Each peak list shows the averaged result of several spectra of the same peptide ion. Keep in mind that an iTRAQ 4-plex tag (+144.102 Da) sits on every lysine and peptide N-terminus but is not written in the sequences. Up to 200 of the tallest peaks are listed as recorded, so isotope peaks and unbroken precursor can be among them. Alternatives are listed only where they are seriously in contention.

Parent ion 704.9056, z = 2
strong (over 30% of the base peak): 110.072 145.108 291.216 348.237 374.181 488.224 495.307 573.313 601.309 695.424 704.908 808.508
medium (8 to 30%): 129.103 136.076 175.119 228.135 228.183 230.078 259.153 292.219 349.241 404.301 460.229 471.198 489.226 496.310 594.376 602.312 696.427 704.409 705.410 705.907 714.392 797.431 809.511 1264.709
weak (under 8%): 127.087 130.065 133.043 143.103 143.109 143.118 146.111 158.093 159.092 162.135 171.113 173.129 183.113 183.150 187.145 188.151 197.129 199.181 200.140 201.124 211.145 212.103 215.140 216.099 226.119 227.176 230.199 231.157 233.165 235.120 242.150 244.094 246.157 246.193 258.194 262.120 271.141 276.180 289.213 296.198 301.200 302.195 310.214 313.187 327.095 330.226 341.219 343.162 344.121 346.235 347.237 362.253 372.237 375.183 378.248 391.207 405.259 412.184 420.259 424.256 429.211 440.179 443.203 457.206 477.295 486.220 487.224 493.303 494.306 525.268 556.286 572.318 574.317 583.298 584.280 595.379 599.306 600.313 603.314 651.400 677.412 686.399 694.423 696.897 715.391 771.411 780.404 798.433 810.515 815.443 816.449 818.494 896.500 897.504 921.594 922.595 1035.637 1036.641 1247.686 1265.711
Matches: {"NDNIITVFGK": 0.99}
Mods: only the fixed ones; Explained intensity: 77%; Bonds covered: 9 of 9
Fragment annotation:
b3 488.22
y3 495.31
y2 348.24
y1 291.22
b4 601.31
y5 695.42
tag ion 145.11
b2 374.18
a4 573.31
y6 808.51
prec 2+ 704.91
y4 594.38
prec 2+ 13C 705.41
b1 259.15
y3 13C 496.31
b5 714.39
b6-H2O 797.43
b4 13C 602.31
y5 13C 696.43
b3 13C 489.23
y6 13C 809.51
b3-NH3 471.20
int(DN) 230.08
prec 2+ 13C2 705.91
int(NI) 228.14
a3 460.23
y2 13C 349.24
y1 13C 292.22
a4 13C 574.32
int(NI-CO) 200.14
y4 13C 595.38
b6-H2O 13C 798.43
y7 921.59
a1 231.16
y8 1035.64
b6 815.44
int(TV) 201.12
int(IT) 215.14
b2 13C 375.18
b5 13C 715.39
b7-H2O 896.50
int(TV-CO) 173.13
int(DNI) 343.16
int(IT-H2O) 197.13
b4-NH3 584.28
y3-H2O 477.30
y5-H2O 677.41
a5 686.40
y6 13C2 810.52
b4-H2O 583.30
int(TV-H2O) 183.11
int(II) 227.18
int(II-CO) 199.18
y7 13C 922.60
int(NII) 341.22
y8 13C 1036.64
b6 13C 816.45
tag ion 13C 146.11
b4 13C2 603.31
b7-H2O 13C 897.50
int(IT-CO) 187.15
y2-H2O 330.23

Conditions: In terms of species, the sample is from Plasmodium falciparum. Fragmentation method: HCD.